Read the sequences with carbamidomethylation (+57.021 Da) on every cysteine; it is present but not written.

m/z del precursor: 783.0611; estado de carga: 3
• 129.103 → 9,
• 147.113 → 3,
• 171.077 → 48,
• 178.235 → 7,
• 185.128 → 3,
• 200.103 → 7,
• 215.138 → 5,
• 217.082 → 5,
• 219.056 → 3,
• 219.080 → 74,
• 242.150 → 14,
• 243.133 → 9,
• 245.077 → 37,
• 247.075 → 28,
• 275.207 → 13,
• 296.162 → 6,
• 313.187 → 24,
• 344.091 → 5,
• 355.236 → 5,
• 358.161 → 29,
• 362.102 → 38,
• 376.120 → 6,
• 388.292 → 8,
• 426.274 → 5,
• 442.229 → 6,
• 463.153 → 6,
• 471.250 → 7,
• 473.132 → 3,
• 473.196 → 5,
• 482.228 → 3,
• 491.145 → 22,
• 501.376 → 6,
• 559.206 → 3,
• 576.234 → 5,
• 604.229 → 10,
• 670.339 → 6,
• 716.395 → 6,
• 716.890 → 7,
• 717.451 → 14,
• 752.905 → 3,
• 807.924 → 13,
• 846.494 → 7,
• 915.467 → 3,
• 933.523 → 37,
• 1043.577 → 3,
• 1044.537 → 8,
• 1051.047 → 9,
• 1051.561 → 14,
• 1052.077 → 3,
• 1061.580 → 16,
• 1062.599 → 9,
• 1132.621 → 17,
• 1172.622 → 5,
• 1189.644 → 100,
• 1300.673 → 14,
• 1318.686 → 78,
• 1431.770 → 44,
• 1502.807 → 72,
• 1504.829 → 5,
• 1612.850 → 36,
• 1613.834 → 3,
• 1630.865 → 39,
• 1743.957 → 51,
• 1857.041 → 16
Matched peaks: y1-H2O 129.103; y1 147.113; int(AL) 185.128; int(QA) 200.103; int(EL-CO) 215.138; int(SE) 217.082; a2 219.080; int(LQ) 242.150; int(EL) 243.133; int(DE) 245.077; b2 247.075; y2 275.207; int(LQA) 313.187; b3-H2O 344.091; int(LLQ) 355.236; int(DEL) 358.161; b3 362.102; int(MDE) 376.120; y3 388.292; int(LLQA) 426.274; int(QALE) 442.229; a4 463.153; b4-H2O 473.132; b4 491.145; y4 501.376; a5 576.234; b5 604.229; y13^2 716.395; y13^2 isotope 716.890; y6 717.451; y7 846.494; y8 933.523; y9-H2O 1043.577; y19^2 1051.047; y9 1061.580; y10 1132.621; y11-NH3 1172.622; y11 1189.644; y12-H2O 1300.673; y12 1318.686; y13 1431.770; y14 1502.807; y15-H2O 1612.850; y15-NH3 1613.834; y15 1630.865; y16 1743.957; y17 1857.041
Top candidate: DMDELLQALEGAQSESELLKK
Confidence: secure, 99%
Modifications: none; Monoisotopic mass: 2346.1625 Da; Mass error: -0.4 ppm; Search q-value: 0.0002; Protein match: Mitotic spindle assembly checkpoint protein MAD1 (LOC113504159, A0A7E5WPQ0); Taxon: Trichoplusia ni

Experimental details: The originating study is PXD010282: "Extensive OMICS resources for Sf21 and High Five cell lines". The study's record names Spodoptera frugiperda and Trichoplusia ni. Recorded for this sample: strain: High Five; material: cells; extract: tryptic peptides, high pH reversed-phase prefractionated; method: MaxQuant Andromeda peak list, HCD FTMS. The proteins underwent trypsin digestion. Where isotope peaks gave a fragment's charge, it was converted to its singly charged m/z.